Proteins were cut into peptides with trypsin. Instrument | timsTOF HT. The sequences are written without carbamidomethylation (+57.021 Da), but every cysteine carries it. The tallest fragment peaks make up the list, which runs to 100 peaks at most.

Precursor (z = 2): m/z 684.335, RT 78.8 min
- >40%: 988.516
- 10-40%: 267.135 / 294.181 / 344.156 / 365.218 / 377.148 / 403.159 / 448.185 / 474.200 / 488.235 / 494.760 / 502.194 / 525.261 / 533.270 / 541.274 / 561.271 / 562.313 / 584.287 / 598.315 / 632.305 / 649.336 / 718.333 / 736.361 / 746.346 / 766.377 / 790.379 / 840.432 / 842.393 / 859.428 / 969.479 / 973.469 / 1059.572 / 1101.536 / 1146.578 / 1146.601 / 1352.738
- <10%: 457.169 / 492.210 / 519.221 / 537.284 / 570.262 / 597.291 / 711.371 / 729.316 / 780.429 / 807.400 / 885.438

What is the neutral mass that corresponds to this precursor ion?
1366.655 Da; that is (m/z − 1.00728) times 2.

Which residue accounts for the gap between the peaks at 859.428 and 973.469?
Between the peaks lies a gap of 114.041, matching asparagine (N), for which the residue mass is 114.043.

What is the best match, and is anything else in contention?
FNDALANLNQTF
Posterior probability: 99%

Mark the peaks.
y2+ 267.135
int NQT 344.156
b3+ 377.148
b4+ 448.185
y4-NH3+ 492.210
a5+ 533.270
b5+ 561.271
b6+ 632.305
b7-NH3+ 729.316
y6+ 736.361
b7+ 746.346
y7-NH3+ 790.379
y7+ 807.400
b8-NH3+ 842.393
b8+ 859.428
b9+ 973.469
b10+ 1101.536